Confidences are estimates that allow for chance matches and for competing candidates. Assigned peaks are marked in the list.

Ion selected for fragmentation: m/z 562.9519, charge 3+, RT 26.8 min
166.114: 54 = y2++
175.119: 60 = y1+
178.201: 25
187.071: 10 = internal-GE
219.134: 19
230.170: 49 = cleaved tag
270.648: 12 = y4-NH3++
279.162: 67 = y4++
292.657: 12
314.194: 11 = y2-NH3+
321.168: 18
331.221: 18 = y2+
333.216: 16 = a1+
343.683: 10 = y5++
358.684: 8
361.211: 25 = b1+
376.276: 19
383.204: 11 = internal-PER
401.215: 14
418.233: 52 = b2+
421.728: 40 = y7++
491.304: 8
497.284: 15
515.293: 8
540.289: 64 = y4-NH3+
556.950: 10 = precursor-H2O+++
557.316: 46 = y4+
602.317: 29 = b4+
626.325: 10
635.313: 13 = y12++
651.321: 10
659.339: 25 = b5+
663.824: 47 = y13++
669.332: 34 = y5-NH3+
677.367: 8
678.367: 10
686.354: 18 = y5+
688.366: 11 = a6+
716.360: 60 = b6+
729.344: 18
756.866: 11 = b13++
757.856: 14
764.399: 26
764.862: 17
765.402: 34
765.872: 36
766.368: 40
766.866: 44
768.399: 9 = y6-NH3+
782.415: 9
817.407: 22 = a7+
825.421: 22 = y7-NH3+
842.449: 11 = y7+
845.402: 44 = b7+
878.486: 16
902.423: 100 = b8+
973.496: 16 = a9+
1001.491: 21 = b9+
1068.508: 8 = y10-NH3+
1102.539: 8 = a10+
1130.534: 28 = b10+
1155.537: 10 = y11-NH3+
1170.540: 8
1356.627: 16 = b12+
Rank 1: (tmt)-MGPSGGEGVEPERR
Match probability: 99%
Modified residues: a TMT 6/10/11-plex tag on the N-terminus
Intensity explained: 72%
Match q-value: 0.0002
From protein: LIM and SH3 domain protein 1 (Lasp1, Q61792)
Location: 131-144
Organism: Mus musculus
Precursor neutral mass: 1685.834 Da
Residues the ladder does not order: P3-S4, P11-E12

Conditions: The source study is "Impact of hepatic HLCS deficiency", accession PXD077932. Species of origin: Mus musculus. Sample details: run type: fraction series; material: liver; genotype: Hlcs floxed; time: 24 h fasted; tmt mix: eGFP-injected control and iCre-injected Hlcs liver knockout; fraction: 7. Digestion enzyme: trypsin. MS instrument: Orbitrap Fusion Lumos | fragmentation: HCD.